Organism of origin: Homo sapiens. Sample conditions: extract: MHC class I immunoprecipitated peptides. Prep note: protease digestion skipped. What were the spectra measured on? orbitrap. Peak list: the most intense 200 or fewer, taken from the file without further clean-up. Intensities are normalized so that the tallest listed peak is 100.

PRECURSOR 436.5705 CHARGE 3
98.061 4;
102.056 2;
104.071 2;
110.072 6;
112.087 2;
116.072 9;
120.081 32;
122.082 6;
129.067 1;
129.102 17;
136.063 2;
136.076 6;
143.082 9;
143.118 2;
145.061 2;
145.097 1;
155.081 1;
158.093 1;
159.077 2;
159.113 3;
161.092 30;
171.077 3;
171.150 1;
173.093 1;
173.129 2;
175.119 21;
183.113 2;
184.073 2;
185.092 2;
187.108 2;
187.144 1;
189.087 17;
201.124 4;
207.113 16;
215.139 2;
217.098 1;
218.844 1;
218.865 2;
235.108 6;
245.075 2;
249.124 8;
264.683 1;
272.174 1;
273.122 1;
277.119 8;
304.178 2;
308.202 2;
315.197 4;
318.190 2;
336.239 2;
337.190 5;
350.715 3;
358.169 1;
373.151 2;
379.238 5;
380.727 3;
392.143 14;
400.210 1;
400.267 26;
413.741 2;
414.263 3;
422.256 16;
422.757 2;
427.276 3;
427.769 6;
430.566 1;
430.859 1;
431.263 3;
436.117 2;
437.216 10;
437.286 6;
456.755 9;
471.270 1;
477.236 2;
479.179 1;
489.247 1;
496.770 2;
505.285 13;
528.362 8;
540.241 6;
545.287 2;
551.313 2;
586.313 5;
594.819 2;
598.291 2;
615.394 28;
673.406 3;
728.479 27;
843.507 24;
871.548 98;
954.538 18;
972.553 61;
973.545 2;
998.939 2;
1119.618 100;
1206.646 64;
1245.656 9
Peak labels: 175.119 y1 +R, 400.267 y3 +PK, 528.362 y4 +K, 264.683 y4²⁺, 615.394 y5 +S, 308.202 y5²⁺, 728.479 y6 +L, 843.507 y7 +D, 422.256 y7²⁺, 972.553 y8 +E, 1119.618 y9 +F, 1206.646 y10 +S, 189.087 b2 +TS, 158.093 y1-NH3, 413.741 y7-NH3²⁺, 954.538 y8-H2O, 551.313 y9-H2O²⁺, 594.819 y10-H2O²⁺, 171.077 b2-H2O, 161.092 a2, 430.566 precursor-H2O³⁺, 173.129 int(LS-CO), 183.113 int(LS-H2O), 201.124 int(LS), 207.113 int(SF-CO), 217.098 int(SF-H2O), 235.108 int(SF), 249.124 int(FE-CO), 277.119 int(FE), 392.143 int(FED), 479.179 int(SFED), 102.056 E immonium, 112.087 R-NH3 immonium, 120.081 F immonium, 422.757 y7²⁺ M+1
What it could be:
#1 TSFEDLSKPKR - 99%
Modified residues: none
Formula: C57H94N16O19
Error: +1.2 ppm
Matched intensity: 64%
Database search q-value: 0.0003
Source protein: Ribonuclease P protein subunit p38 (RPP38, P78345)